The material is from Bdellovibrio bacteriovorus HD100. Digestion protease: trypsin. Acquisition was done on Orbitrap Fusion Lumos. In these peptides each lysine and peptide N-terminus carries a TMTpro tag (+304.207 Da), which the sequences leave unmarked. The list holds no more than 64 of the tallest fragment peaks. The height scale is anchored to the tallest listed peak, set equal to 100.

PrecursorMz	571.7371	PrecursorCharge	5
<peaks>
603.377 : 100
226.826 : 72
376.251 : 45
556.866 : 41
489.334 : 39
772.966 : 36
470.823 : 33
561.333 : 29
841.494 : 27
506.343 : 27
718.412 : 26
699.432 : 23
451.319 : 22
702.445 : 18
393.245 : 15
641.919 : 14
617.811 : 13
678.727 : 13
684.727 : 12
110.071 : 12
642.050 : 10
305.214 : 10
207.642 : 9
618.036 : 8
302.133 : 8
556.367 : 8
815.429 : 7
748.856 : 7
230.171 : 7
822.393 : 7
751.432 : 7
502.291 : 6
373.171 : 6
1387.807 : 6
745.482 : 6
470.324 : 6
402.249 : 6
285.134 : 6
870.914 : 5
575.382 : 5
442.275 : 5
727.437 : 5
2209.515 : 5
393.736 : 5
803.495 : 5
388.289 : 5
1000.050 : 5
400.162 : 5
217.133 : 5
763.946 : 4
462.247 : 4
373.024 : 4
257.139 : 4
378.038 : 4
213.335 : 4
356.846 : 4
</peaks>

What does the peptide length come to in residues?
The peptide has 19 residues.

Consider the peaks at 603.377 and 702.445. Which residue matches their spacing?
Measured gap 99.068 versus residue mass 99.068: a match to valine (V).

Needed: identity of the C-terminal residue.
Lysine [K].

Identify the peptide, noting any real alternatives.
ALNVTEAAVHFDGITAGKK (confident, 99%)

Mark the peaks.
110.071 immonium H; 257.139 int(HF-CO); 285.134 int(HF); 302.133 int(TEA); 305.214 tag ion; 373.171 int(TEAA); 376.251 b1; 400.162 int(HFD); 451.319 y1; 470.823 y3^2; 489.334 b2; 506.343 y4^2; 556.866 y5^2; 561.333 y10^3; 575.382 a3; 603.377 b3; 618.036 y12^3; 641.919 y7^2; 684.727 y14^3; 699.432 y8^2; 702.445 b4; 718.412 y15^3; 751.432 y16^3; 772.966 y9^2; 803.495 b5; 815.429 b13^2; 841.494 y10^2

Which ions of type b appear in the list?
b1, b2, b3, b4, b5 and b13.